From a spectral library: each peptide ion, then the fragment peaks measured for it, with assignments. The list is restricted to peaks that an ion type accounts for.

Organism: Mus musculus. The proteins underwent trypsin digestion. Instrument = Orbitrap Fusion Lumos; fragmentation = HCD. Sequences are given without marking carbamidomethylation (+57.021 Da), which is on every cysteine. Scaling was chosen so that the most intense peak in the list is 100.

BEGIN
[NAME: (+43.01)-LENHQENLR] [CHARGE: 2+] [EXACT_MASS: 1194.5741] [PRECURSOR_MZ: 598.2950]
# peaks
589.7808, int 100 (p-NH3++)
659.3474, int 81 (y5)
398.7055, int 56 (y6++)
455.7259, int 51 (y7++)
796.4058, int 50 (y6)
910.4456, int 41 (y7)
531.2894, int 38 (y4)
175.1191, int 37 (y1)
520.2524, int 36 (y8++)
511.7401, int 36 (y8-NH3++)
511.2435, int 30 (b8++)
129.1022, int 27 (a1)
157.0979, int 27 (b1)
447.2120, int 22 (y7-NH3++)
402.2466, int 17 (y3)
1039.4812, int 17 (y8)
286.1410, int 11 (b2)
288.2021, int 9 (y2)
589.2853, int 7 (p-H2O++)
252.1086, int 7 (internal NH)
END
Probability: 90%